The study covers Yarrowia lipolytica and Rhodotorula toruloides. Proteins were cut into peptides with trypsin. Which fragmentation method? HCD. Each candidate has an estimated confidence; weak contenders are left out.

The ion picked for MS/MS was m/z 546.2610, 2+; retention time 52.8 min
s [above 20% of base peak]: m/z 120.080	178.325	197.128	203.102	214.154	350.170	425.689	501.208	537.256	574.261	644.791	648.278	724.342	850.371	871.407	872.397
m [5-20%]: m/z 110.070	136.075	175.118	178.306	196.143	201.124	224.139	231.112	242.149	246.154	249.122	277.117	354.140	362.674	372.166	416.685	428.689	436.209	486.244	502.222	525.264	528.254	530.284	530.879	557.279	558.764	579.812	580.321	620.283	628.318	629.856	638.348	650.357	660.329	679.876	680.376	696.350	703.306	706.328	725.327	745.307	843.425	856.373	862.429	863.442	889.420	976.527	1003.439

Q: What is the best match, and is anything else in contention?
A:
#1 QIFESHFPS, probability 98%

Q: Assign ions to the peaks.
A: 203.102 -> y2 | 120.080 -> Imm-F | 537.256 -> p-18^2 | 214.154 -> a2 | 850.371 -> y7 | 871.407 -> b7-18 | 501.208 -> FESH internal | 724.342 -> b6-18 | 872.397 -> b7-17 | 425.689 -> y7^2 | 574.261 -> y5 | 350.170 -> y3 | 703.306 -> y6 | 242.149 -> b2 | 362.674 -> b6-18^2 | 110.070 -> Imm-H | 249.122 -> FE-28 internal | 436.209 -> b7-18^2 | 277.117 -> FE internal | 372.166 -> SHF internal | 416.685 -> y7-18^2 | 725.327 -> b6-17 | 889.420 -> b7 | 354.140 -> ESH internal | 224.139 -> b2-18